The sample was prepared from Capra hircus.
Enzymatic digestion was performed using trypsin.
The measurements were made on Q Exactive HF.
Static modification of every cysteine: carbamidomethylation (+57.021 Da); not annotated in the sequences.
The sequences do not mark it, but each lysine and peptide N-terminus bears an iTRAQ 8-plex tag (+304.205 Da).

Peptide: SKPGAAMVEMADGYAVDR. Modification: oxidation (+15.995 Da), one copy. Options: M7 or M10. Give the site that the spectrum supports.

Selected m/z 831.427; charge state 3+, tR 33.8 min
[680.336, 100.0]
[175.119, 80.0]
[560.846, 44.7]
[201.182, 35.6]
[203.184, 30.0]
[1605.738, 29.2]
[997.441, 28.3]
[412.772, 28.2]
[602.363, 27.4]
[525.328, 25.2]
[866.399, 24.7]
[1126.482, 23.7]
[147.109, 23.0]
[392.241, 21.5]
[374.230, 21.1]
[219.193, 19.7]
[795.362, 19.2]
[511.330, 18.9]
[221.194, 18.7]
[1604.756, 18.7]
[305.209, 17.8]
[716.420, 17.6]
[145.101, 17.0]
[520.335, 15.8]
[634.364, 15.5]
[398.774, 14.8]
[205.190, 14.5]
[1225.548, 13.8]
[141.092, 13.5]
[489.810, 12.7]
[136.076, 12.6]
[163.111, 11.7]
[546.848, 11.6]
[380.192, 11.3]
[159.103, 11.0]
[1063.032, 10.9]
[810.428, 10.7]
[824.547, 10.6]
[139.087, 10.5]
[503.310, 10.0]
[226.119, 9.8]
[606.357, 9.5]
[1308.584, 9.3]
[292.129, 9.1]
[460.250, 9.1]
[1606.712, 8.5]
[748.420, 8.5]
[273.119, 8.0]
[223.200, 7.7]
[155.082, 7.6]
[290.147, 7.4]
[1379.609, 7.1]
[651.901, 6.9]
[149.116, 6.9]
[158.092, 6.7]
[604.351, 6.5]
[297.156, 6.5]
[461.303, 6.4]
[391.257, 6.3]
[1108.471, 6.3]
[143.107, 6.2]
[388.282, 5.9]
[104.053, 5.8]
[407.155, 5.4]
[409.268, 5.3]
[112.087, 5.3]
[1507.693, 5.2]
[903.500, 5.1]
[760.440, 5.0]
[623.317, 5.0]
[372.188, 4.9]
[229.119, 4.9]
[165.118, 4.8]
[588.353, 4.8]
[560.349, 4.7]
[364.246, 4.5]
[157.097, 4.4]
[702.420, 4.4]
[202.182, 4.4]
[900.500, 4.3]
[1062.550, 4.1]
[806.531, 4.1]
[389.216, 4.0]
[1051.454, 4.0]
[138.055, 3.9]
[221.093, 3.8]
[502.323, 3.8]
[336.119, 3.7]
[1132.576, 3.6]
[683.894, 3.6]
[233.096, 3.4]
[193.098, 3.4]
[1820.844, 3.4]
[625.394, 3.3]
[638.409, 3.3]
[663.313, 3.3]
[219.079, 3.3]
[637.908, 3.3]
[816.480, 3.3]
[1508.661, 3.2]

The peptide is SKPGAAM[Oxidation]VEMADGYAVDR, with the modification on M7. The assignment to M7 agrees with b7²⁺ at 634.364, y9 at 997.441 and y10 at 1126.482, while the assignment to M10 does not.

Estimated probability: 0.99
Marked peaks:
104.05  Imm-M
112.09  Imm-R-NH3
136.08  Imm-Y
155.08  internal PG
158.09  y1-NH3
175.12  y1
193.10  internal GY-CO
219.08  internal AM[Oxidation]
221.09  internal GY
226.12  internal PGA
229.12  internal VE
273.12  y2-NH3
290.15  y2
292.13  internal GYA
297.16  internal PGAA
336.12  internal DGY
364.25  a1
372.19  y3-NH3
389.22  y3
392.24  b1
407.16  internal ADGY
412.77  b2²⁺
460.25  y4
461.30  b3²⁺
489.81  b4²⁺
525.33  b5²⁺
560.85  b6²⁺
623.32  y5
634.36  b7²⁺
663.31  y6-NH3
680.34  y6
683.89  b8²⁺
748.42  b9²⁺
795.36  y7
806.53  b2-H2O
824.55  b2
866.40  y8
997.44  y9
1108.47  y10-H2O
1126.48  y10
1225.55  y11
1308.58  y12-CH4SO